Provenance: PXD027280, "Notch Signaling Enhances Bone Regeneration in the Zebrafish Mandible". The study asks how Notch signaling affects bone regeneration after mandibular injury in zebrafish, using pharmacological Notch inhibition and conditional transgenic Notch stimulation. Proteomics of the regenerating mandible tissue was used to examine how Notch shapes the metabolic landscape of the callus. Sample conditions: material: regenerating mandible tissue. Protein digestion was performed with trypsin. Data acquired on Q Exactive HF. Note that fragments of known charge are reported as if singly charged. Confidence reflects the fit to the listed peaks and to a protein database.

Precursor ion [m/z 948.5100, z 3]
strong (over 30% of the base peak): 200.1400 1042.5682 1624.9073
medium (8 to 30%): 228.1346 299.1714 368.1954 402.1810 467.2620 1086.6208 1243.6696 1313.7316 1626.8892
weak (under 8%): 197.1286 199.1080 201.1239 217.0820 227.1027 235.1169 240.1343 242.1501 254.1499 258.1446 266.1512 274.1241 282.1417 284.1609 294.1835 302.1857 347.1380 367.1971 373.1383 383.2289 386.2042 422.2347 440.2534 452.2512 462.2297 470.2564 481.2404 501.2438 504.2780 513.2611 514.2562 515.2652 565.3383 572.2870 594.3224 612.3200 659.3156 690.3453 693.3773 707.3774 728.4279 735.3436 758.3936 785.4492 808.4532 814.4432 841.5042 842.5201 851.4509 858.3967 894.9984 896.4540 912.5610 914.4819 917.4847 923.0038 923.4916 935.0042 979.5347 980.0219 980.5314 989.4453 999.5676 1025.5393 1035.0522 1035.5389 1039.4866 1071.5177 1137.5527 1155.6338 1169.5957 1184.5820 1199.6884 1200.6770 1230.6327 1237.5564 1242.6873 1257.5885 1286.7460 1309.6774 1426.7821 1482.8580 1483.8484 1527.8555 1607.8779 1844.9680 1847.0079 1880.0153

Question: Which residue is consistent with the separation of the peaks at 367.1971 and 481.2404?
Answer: A gap of 114.0433 fits asparagine (N), residue mass 114.0429.

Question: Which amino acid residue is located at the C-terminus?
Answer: It is lysine (K).

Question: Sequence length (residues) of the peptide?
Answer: Residues: 26.

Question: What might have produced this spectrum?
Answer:
1. NIASVC(+57.02)LQIGYPTLASIPHTIINGYK (confidence 0.99)

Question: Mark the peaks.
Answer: 199.11 [int(PT)]; 200.14 [a2]; 201.12 [int(SI)]; 228.13 [b2]; 235.12 [int(PH)]; 240.13 [int(ASV-H2O)]; 242.15 [int(LQ)]; 258.14 [int(ASV)]; 274.12 [int(C(+57.02)L)]; 282.14 [b3-NH3]; 299.17 [b3]; 347.14 [int(SVC(+57.02))]; 367.20 [y3]; 368.20 [b4-H2O]; 383.23 [int(PTLA)]; 386.20 [b4]; 402.18 [int(C(+57.02)LQ)]; 467.26 [b5-H2O]; 481.24 [y4]; 515.27 [int(C(+57.02)LQI)]; 594.32 [y5]; 758.39 [b7]; 808.45 [y7]; 914.48 [y17-NH3²⁺]; 923.00 [y17²⁺]; 979.53 [y18²⁺]; 1025.54 [y9-NH3]; 1035.05 [y19-NH3²⁺]; 1042.57 [y9]; 1155.63 [y10]; 1230.63 [b23-NH3²⁺]; 1242.69 [y11]; 1313.73 [y12]; 1426.78 [y13]; 1527.86 [y14]; 1607.88 [y15-NH3]; 1624.91 [y15]; 1844.97 [y17]

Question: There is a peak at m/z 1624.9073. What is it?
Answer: The ion y15 gives the peak at m/z 1624.9073; it corresponds to the last 15 residues (PTLASIPHTIINGYK), charge 1+.

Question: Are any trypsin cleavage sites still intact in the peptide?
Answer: None present.